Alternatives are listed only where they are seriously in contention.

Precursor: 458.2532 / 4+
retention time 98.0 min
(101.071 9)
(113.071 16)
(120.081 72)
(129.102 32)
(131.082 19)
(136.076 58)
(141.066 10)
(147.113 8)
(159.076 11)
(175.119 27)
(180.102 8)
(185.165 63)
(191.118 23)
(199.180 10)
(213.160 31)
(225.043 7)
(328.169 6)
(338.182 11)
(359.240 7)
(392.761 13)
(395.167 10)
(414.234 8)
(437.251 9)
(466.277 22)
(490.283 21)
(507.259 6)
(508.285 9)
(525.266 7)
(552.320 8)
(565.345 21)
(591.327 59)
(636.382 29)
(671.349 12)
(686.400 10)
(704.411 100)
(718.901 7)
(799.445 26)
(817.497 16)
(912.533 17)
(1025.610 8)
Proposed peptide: GTAFQGDKLLYAVYRK, secure, 99%
Modified residues: none
Formula: C85H132N22O23
Theoretical neutral mass: 1828.9836 Da
Error: +0.1 ppm
Backbone bonds with an ion: 8 of 15
Source protein: Prolyl endopeptidase FAP (FAP, Q12884)
Position in protein: 576-591
Protein's organism: Homo sapiens
Observed mass: 1828.984 Da
Annotated peaks:
101.071,imm(Q)
120.081,imm(F)
129.102,y1-H2O
131.082,a2
136.076,imm(Y)
141.066,b2-H2O
147.113,y1
159.076,b2
414.234,int(GDKL)
466.277,y3
565.345,y4
636.382,y5
718.901,y12-NH3^2
799.445,y6
912.533,y7
1025.610,y8

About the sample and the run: The sample derives from Homo sapiens. Sample conditions: material: primary fibroblasts; treatment: untreated control; extract: cytoplasmic fraction; method: LC-MS/MS data-dependent, Q Exactive, label-free. Enzyme used for proteolysis: trypsin. Method used for fragmentation: HCD.